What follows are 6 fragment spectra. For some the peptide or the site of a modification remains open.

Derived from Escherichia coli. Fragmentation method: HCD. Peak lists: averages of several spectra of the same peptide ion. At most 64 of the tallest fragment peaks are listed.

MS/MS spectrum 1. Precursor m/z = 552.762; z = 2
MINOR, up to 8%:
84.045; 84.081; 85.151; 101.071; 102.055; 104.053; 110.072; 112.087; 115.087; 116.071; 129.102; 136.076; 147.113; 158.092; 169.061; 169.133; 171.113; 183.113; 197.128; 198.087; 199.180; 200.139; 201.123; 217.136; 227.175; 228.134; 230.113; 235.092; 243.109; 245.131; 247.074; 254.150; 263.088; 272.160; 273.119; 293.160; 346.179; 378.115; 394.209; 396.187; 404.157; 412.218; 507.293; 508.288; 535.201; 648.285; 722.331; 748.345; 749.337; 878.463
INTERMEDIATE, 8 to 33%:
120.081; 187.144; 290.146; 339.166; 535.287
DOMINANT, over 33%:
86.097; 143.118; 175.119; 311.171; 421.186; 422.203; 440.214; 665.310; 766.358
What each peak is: 175.119: y1 +R | 290.146: y2 +D | 421.186: y3 +M | 665.310: y5 +LM | 766.358: y6 +T | 169.061: b2 +Q(pyro)G | 339.166: b4 +GI | 440.214: b5 +T | 158.092: y1-17 | 273.119: y2-17 | 404.157: y3-17 | 535.201: y4-17 | 648.285: y5-17 | 748.345: y6-18 | 749.337: y6-17 | 422.203: b5-18 | 535.287: b6-18 | 84.045: a1 | 198.087: a3 | 311.171: a4 | 412.218: a5 | 143.118: internal GI-28 | 171.113: internal GI | 217.136: internal LM-28 | 228.134: internal GGI | 235.092: internal MM-28 | 245.131: internal LM | 247.074: internal MD | 254.150: internal GIT-18 | 263.088: internal MM | 272.160: internal GIT | 346.179: internal TLM | 378.115: internal MMD | 86.097: immonium L/I | 104.053: immonium M | 112.087: immonium R-17
Rank 1: Q(pyro)GGITLMMDR
Confidence: 99%
Molecular formula: C45H77N13O15S2
Calculated monoisotopic mass: 1103.5104 Da
Taxon: Escherichia coli
Order not shown by the fragments: Q1-G2, G3-I4, L6-M7

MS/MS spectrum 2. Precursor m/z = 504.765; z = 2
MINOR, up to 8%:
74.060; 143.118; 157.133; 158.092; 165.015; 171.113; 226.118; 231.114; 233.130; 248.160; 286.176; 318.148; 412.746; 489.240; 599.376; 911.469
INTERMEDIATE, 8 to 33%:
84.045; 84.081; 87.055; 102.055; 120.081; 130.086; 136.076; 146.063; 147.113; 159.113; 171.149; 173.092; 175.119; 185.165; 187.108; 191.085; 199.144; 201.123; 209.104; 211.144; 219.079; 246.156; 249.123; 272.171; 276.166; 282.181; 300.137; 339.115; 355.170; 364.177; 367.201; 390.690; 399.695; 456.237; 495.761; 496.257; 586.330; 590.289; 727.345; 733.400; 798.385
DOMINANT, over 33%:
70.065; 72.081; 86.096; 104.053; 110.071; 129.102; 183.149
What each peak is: 175.119: y1 +R | 246.156: y2 +A | 489.240: y4 +NE | 590.289: y5 +T | 727.345: y6 +H | 364.177: y6^2+ | 798.385: y7 +A | 399.695: y7^2+ | 911.469: y8 +L | 456.237: y8^2+ | 211.144: b2 +PL | 282.181: b3 +A | 158.092: y1-17 | 355.170: y6-18^2+ | 390.690: y7-18^2+ | 183.149: a2 | 495.761: p-18^2+ | 209.104: internal AH | 70.065: immonium P | 74.060: immonium T | 84.045: immonium E-18 | 86.096: immonium L/I | 87.055: immonium N | 102.055: immonium E | 110.071: immonium H | 496.257: p-18^2+ isotope
Rank 1: PLAHTNEAR
Confidence: 99%
Molecular formula: C42H69N15O14
Calculated monoisotopic mass: 1007.5148 Da
Taxon: Escherichia coli
Order not shown by the fragments: N6-E7

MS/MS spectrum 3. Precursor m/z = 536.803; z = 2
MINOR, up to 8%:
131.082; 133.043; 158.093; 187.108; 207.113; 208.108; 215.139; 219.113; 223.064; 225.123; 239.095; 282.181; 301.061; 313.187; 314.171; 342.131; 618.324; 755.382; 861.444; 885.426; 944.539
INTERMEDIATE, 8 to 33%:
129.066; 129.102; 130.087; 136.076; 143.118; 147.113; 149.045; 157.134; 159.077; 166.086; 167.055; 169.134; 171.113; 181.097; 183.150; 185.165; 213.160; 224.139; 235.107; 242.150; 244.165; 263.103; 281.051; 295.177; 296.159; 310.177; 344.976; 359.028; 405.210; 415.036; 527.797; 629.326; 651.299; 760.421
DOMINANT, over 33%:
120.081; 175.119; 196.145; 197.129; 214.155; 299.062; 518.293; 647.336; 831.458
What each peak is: 175.119: y1 +R | 405.210: y3 +TE | 518.293: y4 +L | 647.336: y5 +E | 760.421: y6 +L | 831.458: y7 +A | 944.539: y8 +I | 242.150: b2 +QI | 313.187: b3 +A | 158.093: y1-17 | 629.326: y5-18 | 224.139: b2-18 | 225.123: b2-17 | 295.177: b3-18 | 296.159: b3-17 | 214.155: a2 | 527.797: p-18^2+ | 314.171: internal ALE
Rank 1: QIALELTER
Confidence: 99%
Molecular formula: C46H81N13O16
Calculated monoisotopic mass: 1071.5924 Da
Taxon: Escherichia coli
Order not shown by the fragments: T7-E8

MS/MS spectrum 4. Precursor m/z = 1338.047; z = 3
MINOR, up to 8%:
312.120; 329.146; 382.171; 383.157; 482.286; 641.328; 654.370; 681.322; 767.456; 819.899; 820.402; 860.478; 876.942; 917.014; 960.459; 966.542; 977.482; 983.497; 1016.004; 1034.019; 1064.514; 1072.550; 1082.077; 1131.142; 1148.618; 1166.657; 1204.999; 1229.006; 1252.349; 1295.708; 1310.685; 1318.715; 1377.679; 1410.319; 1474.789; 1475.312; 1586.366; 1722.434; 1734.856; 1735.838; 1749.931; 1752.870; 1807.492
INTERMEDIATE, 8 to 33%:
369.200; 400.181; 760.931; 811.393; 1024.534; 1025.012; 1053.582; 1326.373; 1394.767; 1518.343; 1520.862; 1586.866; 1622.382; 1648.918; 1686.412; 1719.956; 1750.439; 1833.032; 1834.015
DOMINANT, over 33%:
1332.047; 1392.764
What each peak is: 369.200: y3 +GHR | 482.286: y4 +I | 654.370: y6 +TA | 767.456: y7 +L | 966.542: y9 +AQ | 1053.582: y10 +S | 1166.657: y11 +L | 1295.708: y12 +E | 1392.764: y13 +P | 1520.862: y14 +K | 760.931: y14^2+ | 1648.918: y15 +Q | 1719.956: y16 +A | 860.478: y16^2+ | 1833.032: y17 +L | 917.014: y17^2+ | 1410.319: y26^2+ | 1518.343: y28^2+ +SE | 1586.866: y29^2+ +H | 1622.382: y30^2+ +A | 1686.412: y32^2+ +GA | 1750.439: y34^2+ +GA | 1252.349: y37^3+ +AAL | 329.146: b3 +QEA | 400.181: b4 +A | 641.328: b7 +LGA | 977.482: b11 | 1064.514: b12 +S | 1377.679: b15 +EAL | 820.402: b17^2+ +N(deam)F | 1752.870: b18 +I | 876.942: b18^2+ | 983.497: b20^2+ +VN | 1034.019: b21^2+ +T | 1310.685: b26^2+ | 1834.015: y36-17^2+ | 312.120: b3-17 | 382.171: b4-18 | 383.157: b4-17 | 681.322: b8-17 | 960.459: b11-17 | 811.393: b17-18^2+ | 1734.856: b18-18 | 1735.838: b18-17 | 1025.012: b21-18^2+ | 1332.047: p-18^3+
Rank 1: QEAALGAGAAHSEALN(deam)FIVNTILAQKPELSAQLTAIGHR
Confidence: 50%
Other possibilities: QEAALGAGAAHSEALNFIVN(deam)TILAQKPELSAQLTAIGHR - 45%
Taxon: Escherichia coli

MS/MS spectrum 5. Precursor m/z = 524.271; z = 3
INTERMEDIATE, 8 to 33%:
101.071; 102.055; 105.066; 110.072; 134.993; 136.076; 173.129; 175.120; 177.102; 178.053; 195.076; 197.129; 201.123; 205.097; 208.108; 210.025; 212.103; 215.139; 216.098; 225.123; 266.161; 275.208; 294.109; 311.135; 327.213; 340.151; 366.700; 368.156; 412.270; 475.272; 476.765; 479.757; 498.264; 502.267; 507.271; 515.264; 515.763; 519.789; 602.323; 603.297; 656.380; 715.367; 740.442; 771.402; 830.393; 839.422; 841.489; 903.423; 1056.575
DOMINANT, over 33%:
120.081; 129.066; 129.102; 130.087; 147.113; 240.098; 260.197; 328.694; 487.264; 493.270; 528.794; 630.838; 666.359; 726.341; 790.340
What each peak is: 147.113: y1 +K | 275.208: y2 +K | 412.270: y3 +H | 740.442: y6 +SQI | 841.489: y7 +T | 1056.575: y9 +SQ | 528.794: y9^2+ | 602.323: y10^2+ +F | 630.838: y11^2+ +G | 666.359: y12^2+ +A | 487.264: y13^3+ +Q | 240.098: b2 +Q(pyro)Q | 311.135: b3 +A | 368.156: b4 +G | 129.102: y1-18 | 130.087: y1-17 | 476.765: y8-17^2+ | 519.789: y9-18^2+ | 294.109: b3-17 | 212.103: a2 | 101.071: immonium Q | 110.072: immonium H | 120.081: immonium F
Rank 1: Q(pyro)QAGFSQTSQIHKK
Confidence: 99%
Molecular formula: C68H107N21O22
Calculated monoisotopic mass: 1569.7900 Da
Order not shown by the fragments: S6-Q7, S9-I11

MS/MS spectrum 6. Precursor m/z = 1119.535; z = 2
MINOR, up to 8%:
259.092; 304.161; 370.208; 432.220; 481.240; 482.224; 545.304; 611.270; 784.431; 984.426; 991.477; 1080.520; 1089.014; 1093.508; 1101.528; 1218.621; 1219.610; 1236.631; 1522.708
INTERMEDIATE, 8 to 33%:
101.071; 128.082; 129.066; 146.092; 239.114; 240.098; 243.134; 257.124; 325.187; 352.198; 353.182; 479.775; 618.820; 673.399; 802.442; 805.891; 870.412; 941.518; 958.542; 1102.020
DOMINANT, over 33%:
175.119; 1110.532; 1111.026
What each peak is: 175.119: y1 +R | 304.161: y2 +E | 432.220: y3 +Q | 545.304: y4 +L | 673.399: y5 +K | 802.442: y6 +E | 958.542: y7 +R | 1236.631: y9 +YD | 618.820: y9^2+ | 805.891: y13^2+ | 870.412: y14^2+ +E | 991.477: y16^2+ +IE | 257.124: b2 +QQ | 370.208: b3 +I | 784.431: y6-18 | 941.518: y7-17 | 1218.621: y9-18 | 1219.610: y9-17 | 1522.708: y12-17 | 239.114: b2-18 | 240.098: b2-17 | 352.198: b3-18 | 353.182: b3-17 | 481.240: b4-18 | 482.224: b4-17 | 611.270: b5-17 | 984.426: b9-18 | 101.071: a1 | 1110.532: p-18^2+ | 1111.026: p-17^2+ | 243.134: internal IE | 259.092: internal EE
Rank 1: QQIEEATSDYDREKLQER
Confidence: 99%
Molecular formula: C92H148N28O37
Calculated monoisotopic mass: 2237.0560 Da
Taxon: Escherichia coli
Order not shown by the fragments: A6-D9, Y10-D11